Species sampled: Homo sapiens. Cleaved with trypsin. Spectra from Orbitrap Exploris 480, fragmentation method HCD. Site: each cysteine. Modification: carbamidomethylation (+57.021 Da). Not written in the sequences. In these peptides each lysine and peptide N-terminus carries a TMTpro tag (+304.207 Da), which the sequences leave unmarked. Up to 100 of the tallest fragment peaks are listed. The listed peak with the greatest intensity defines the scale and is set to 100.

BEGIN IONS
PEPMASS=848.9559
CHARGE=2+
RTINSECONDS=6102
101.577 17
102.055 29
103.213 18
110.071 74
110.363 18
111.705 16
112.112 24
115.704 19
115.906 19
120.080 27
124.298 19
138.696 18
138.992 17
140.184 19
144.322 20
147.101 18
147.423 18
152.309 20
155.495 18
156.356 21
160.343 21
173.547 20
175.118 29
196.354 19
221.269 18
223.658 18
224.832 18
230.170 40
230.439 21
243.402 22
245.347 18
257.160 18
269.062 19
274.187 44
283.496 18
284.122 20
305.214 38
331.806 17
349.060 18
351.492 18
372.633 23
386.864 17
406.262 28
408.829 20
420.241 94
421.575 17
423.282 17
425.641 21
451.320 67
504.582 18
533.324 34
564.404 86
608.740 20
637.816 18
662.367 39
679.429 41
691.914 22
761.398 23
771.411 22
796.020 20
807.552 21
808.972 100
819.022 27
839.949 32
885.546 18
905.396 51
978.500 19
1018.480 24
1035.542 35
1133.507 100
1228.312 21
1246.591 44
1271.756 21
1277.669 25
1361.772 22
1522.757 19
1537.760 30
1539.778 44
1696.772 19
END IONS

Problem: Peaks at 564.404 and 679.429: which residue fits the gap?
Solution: The separation is 115.025, consistent with aspartate (D) at residue mass 115.027.

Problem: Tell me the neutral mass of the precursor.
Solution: It comes to 1695.897 Da, via (m/z − 1.00728) × 2.

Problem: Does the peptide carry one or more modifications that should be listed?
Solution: Yes, list phosphorylation on Y4.

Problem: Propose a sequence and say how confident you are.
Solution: DLEY(ph)LDLK - secure

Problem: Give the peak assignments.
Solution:
1133.507 → b6
420.241 → b1
564.404 → y2
451.320 → y1
905.396 → b4
1246.591 → b7
679.429 → y3
662.367 → b3
305.214 → whole tag
1035.542 → y5
533.324 → b2
839.949 → parent-H2O(2+)
102.055 → imm(E)
1277.669 → y7
1018.480 → b5

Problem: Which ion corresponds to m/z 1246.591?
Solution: The signal at m/z 1246.591 is annotated b7: the first 7 residues (DLEYLDL), charge 1+.

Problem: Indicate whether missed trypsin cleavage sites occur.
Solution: No, none.